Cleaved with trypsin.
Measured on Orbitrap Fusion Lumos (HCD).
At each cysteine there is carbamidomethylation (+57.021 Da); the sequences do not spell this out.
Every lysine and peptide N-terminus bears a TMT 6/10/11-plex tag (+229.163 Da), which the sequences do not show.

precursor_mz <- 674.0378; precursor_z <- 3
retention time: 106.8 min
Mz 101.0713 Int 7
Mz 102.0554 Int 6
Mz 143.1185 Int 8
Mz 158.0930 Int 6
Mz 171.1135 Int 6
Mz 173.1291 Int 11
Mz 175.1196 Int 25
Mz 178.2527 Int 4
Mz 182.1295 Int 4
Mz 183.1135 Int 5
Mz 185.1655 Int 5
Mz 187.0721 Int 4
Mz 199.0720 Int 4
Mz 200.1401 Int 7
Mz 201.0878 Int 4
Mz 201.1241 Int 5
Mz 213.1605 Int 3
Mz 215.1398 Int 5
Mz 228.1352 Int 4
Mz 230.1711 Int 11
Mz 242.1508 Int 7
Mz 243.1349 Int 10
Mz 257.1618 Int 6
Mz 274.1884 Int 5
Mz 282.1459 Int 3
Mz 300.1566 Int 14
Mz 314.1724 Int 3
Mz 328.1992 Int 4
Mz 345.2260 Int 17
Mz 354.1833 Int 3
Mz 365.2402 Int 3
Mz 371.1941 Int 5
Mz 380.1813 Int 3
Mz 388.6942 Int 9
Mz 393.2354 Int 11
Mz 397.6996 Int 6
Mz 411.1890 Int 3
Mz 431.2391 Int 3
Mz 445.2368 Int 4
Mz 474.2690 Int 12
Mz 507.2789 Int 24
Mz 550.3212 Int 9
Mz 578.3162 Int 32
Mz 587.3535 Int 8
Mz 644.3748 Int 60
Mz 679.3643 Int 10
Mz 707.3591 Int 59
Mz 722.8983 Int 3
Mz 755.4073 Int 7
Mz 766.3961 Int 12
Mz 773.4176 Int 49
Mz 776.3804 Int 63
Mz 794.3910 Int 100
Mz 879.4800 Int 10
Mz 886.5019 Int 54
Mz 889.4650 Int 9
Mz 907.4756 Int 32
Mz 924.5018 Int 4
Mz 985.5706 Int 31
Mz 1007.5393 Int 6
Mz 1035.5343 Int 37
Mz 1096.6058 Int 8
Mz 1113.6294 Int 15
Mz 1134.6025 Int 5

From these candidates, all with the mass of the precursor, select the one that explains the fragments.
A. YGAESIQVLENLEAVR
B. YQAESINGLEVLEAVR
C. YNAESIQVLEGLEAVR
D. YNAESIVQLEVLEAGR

Answer: C

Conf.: 0.99
Matched peaks: 794.3910 b5, 776.3804 b5-H2O, 644.3748 y6, 707.3591 b4, 886.5019 y8, 773.4176 y7, 1035.5343 b7, 578.3162 b3, 907.4756 b6, 985.5706 y9, 175.1196 y1, 507.2789 b2, 345.2260 y3, 1113.6294 y10, 300.1566 internal LEG, 474.2690 y4, 766.3961 a5, 393.2354 b1, 230.1711 tag ion, 173.1291 internal SI-CO, 879.4800 a6, 679.3643 a4, 243.1349 internal LE, 889.4650 b6-H2O, 550.3212 a3, 1096.6058 y10-NH3, 143.1185 internal GL-CO, 587.3535 y5, 755.4073 y7-H2O, 101.0713 imm(Q), 200.1401 internal QV-CO, 242.1508 internal IQ, 257.1618 y2-NH3, 158.0930 y1-NH3, 1007.5393 a7, 171.1135 internal GL, 102.0554 imm(E), 185.1655 internal VL-CO, 1134.6025 b8, 274.1884 y2, 183.1135 internal SI-H2O, 201.1241 internal SI, 215.1398 internal LE-CO, 371.1941 internal GLEA, 328.1992 y3-NH3, 228.1352 internal QV, 201.0878 internal AE, 187.0721 internal EG, 282.1459 internal LEG-H2O, 314.1724 internal LEA, 365.2402 a1, 213.1605 internal VL